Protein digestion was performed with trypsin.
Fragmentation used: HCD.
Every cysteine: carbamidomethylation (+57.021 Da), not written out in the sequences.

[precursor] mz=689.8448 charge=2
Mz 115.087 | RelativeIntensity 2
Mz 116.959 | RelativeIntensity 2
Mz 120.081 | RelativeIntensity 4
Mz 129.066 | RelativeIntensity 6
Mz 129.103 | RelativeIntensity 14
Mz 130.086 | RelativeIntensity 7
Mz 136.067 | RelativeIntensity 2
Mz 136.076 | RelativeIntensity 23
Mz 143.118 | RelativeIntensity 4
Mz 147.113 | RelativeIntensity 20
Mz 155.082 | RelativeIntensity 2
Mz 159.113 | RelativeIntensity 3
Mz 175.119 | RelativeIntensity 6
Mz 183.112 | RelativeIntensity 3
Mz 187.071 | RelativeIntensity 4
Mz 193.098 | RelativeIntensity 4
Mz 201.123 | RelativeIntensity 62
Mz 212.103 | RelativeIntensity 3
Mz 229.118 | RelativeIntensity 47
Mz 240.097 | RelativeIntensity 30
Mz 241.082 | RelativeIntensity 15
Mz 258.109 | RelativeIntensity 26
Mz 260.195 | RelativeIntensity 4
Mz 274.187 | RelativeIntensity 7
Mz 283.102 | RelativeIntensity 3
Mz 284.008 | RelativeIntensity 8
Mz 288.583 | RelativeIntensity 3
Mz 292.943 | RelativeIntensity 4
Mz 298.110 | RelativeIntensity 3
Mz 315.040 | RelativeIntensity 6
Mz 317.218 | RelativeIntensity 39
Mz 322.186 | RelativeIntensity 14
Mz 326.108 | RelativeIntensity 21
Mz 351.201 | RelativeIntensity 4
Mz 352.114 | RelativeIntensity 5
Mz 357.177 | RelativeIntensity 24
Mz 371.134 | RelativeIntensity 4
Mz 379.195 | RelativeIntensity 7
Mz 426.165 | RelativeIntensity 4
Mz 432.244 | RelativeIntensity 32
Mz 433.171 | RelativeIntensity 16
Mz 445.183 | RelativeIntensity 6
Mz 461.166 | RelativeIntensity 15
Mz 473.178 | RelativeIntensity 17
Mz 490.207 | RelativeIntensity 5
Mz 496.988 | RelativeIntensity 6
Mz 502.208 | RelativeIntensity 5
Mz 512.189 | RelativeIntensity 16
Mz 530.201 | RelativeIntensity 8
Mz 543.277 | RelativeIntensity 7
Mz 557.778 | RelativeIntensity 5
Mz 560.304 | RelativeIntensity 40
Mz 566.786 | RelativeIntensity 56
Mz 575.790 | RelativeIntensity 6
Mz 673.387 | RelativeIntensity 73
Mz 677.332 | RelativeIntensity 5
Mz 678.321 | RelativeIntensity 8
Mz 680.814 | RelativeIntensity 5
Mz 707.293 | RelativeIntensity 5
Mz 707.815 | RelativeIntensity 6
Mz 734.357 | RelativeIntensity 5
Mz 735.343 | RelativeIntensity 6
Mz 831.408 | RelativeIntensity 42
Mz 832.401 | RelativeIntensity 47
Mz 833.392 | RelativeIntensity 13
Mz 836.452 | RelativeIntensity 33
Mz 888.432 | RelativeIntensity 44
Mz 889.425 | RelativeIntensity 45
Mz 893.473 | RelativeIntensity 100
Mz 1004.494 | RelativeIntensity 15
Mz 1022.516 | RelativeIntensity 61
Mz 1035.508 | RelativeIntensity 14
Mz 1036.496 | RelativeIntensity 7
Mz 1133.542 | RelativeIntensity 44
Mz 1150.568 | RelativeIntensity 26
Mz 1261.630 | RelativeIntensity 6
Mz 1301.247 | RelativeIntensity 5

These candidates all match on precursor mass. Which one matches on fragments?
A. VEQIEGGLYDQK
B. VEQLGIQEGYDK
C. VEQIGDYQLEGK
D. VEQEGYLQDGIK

Answer: D
b and y ions matched: 6 for A, 6 for B, 6 for C and 13 for D.

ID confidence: 99%
Peaks accounted for: 147.11 y1, 260.20 y2, 317.22 y3, 432.24 y4, 560.30 y5, 673.39 y6, 836.45 y7, 893.47 y8, 1022.52 y9, 1150.57 y10, 575.79 y10(2+), 229.12 b2, 357.18 b3, 129.10 y1-18, 130.09 y1-17, 543.28 y5-17, 1133.54 y10-17, 566.79 y10-18(2+), 201.12 a2, 187.07 EG internal, 240.10 EQ-18 internal, 258.11 EQ internal, 136.08 imm(Y)